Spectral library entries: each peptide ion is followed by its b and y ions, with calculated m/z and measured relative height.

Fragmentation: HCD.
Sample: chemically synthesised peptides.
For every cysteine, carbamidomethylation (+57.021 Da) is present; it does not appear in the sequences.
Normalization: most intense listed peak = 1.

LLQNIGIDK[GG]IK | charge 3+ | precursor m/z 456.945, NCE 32
147.113  0.17 y1
227.175  0.23 b2
260.197  0.24 y2
309.184  0.02 y4 2+
355.234  0.26 b3
365.727  0.04 y5 2+
450.779  0.02 y7 2+
469.277  0.49 b4
502.335  0.33 y3
571.830  0.01 y9 2+
582.361  0.04 b5
617.362  1.00 y4
639.382  0.09 b6
730.446  0.31 y5
787.467  0.60 y6
900.551  0.07 y7
1014.594  0.07 y8

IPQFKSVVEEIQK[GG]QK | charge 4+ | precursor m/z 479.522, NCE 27
147.113  0.13 y1
211.144  0.05 b2
259.158  0.04 y3 2+
275.171  0.15 y2
323.188  0.06 y4 2+
339.203  0.03 b3
379.730  0.18 y5 2+
444.251  0.06 y6 2+
450.271  0.06 b8 2+
486.271  0.04 b4
508.772  0.07 y7 2+
514.792  0.13 b9 2+
517.309  0.72 y3
547.638  0.02 b13 3+
558.306  0.08 y8 2+
568.981  0.02 y13 3+
579.314  0.62 b10 2+
590.325  0.04 b14 3+
601.332  1.00 y14 3+
614.366  0.07 b5
635.856  0.13 b11 2+
645.368  0.63 y4
699.885  0.03 b12 2+
701.398  0.02 b6
715.404  0.03 y11 2+
758.452  0.16 y5
788.938  0.08 y12 2+
800.466  0.04 b7
852.968  0.04 y13 2+
887.495  0.10 y6
899.535  0.03 b8
1016.537  0.08 y7
1028.578  0.04 b9
1157.620  0.08 b10

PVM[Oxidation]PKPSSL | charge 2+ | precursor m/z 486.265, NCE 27
132.102  0.10 y1
197.128  0.64 b2
219.134  0.10 y2
306.166  0.02 y3
333.686  0.03 b6 2+
344.164  0.75 b3
377.202  0.05 b7 2+
388.205  0.13 y7 2+
403.219  0.46 y4
420.718  0.10 b8 2+
437.739  0.12 y8 2+
531.314  0.13 y5
569.312  0.04 b5
628.366  1.00 y6
753.396  0.05 b7
775.402  0.85 y7
840.428  0.06 b8
874.470  0.20 y8

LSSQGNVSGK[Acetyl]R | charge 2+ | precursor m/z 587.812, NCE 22
175.119  0.13 y1
201.123  0.21 b2
288.155  0.02 b3
345.224  0.04 y2
402.246  0.22 y3
416.214  0.16 b4
444.238  0.17 y8 2+
473.235  0.05 b5
487.754  1.00 y9 2+
489.278  0.85 y4
531.270  0.31 y10 2+
587.278  0.29 b6
686.347  0.19 b7
702.389  0.21 y6
759.411  0.71 y7
773.379  0.04 b8
887.469  0.14 y8
974.501  0.24 y9
1000.506  0.05 b10
1061.533  0.10 y10

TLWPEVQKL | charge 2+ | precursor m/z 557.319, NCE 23
132.102  0.03 y1
215.139  0.32 b2
260.197  0.04 y2
357.213  0.04 y6 2+
388.255  0.02 y3
401.218  0.23 b3
450.253  0.71 y7 2+
487.324  0.01 y4
616.366  0.02 y5
713.419  1.00 y6
726.382  0.01 b6
854.441  0.02 b7
899.499  0.65 y7

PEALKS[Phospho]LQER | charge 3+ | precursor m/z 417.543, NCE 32
175.119  0.63 y1
227.103  0.55 b2
298.140  1.00 b3
304.162  0.32 y2
411.224  0.27 b4
420.702  0.09 y6 2+
432.220  0.95 y3
477.244  0.09 y7 2+
512.763  0.09 y8 2+
539.319  0.12 b5
545.304  0.82 y4
712.303  0.13 y5